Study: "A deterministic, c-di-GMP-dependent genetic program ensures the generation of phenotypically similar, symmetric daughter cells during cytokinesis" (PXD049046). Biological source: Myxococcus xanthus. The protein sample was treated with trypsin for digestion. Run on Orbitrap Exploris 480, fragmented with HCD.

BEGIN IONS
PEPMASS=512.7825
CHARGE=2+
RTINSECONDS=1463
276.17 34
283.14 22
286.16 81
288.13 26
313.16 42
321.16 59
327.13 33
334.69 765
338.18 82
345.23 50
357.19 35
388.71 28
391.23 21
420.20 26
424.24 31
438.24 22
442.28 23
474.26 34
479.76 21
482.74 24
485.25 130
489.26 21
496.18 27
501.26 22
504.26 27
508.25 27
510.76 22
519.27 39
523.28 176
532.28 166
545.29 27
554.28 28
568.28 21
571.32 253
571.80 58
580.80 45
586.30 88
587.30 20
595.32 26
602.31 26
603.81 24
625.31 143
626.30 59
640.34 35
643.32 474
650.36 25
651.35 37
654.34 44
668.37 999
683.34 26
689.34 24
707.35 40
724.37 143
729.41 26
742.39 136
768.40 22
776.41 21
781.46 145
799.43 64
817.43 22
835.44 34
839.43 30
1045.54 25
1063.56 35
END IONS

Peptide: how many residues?
The peptide has 9 residues.

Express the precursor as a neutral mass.
The expression (m/z − 1.00728) × 2 evaluates to 1023.550 Da.

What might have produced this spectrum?
GWLPPEGLR [very strong]

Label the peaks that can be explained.
345.23 is y3 | 571.32 is y5 | 286.16 is y5^2 | 668.37 is y6 | 334.69 is y6^2 | 781.46 is y7 | 391.23 is y7^2 | 357.19 is b3 | 650.36 is y6-H2O

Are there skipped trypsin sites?
No missed cleavages.

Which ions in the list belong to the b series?
b3.

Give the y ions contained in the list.
y3, y5, y6 and y7.

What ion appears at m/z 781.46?
Assignment for m/z 781.46: y7, i.e. the last 7 residues (LPPEGLR), charge 1+.